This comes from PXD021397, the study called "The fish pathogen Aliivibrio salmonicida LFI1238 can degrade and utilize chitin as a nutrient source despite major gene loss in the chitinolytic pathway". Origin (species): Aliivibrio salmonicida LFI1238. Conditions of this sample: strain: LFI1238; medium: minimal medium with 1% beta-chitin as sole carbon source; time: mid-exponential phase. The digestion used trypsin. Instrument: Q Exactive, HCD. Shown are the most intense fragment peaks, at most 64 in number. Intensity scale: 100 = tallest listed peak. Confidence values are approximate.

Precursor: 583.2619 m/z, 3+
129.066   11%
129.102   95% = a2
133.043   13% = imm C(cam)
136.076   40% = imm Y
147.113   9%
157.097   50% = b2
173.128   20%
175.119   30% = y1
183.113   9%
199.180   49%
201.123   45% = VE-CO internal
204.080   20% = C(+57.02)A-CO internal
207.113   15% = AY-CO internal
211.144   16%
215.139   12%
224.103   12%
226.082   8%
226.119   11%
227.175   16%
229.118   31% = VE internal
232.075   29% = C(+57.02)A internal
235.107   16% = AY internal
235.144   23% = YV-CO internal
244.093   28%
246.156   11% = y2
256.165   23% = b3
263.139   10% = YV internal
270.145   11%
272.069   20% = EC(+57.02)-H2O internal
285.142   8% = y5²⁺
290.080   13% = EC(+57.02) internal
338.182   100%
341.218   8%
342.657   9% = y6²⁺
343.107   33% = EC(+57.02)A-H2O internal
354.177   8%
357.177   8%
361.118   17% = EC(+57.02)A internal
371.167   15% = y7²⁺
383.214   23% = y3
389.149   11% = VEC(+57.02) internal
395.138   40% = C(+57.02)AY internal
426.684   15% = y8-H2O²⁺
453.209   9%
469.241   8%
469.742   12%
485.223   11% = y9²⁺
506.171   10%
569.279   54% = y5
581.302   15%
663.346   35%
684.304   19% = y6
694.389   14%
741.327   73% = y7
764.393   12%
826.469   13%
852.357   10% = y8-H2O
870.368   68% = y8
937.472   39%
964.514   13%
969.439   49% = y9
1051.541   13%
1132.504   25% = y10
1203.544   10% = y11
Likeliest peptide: GVVEC(+57.02)AYVEGN(+0.98)GEHAR
Probability: 99%
Next best: none
Mods: carbamidomethylation on C5 and deamidation on N11 | Molecular formula: C72H110N22O27S | Share of listed intensity explained: 65% | Backbone bonds with an ion: 12 of 15 | Protein match: Malate dehydrogenase (mdh, B6EL39) | Protein positions: 247-262 | Protein's organism: Aliivibrio salmonicida | Residues the ladder does not order: G1-V2, E4-C5, G12-E13